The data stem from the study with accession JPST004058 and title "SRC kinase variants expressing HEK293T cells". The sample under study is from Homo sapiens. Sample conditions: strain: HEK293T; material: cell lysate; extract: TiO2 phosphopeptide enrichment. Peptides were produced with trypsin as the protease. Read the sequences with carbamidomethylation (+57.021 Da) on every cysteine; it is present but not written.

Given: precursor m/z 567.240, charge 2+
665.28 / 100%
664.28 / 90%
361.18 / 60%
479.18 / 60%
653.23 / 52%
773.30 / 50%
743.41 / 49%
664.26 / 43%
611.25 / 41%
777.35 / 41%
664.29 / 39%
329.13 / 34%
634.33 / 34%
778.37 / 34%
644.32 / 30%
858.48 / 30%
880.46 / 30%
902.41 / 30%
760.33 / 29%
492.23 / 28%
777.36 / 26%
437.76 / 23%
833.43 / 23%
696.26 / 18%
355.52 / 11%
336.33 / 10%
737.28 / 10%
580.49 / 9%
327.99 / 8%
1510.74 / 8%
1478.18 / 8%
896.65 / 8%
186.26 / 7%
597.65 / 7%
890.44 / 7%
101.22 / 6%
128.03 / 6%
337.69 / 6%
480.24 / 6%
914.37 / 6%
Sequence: Y(ph)LLGDMEGR (99%)
Modified residues: phosphorylation on Y1; Monoisotopic mass: 1132.4624 Da; Explained intensity: 30%; Cleavages seen: 5 of 8; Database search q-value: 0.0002; Measured neutral mass: 1132.465 Da; Stretches of unproven order: G4-D5, E7-R9
Peak labels: 361.18 y3; 492.23 y4; 664.28 y6; 777.35 y7; 890.44 y8; 773.30 b6; 760.33 y7-NH3; 329.13 a2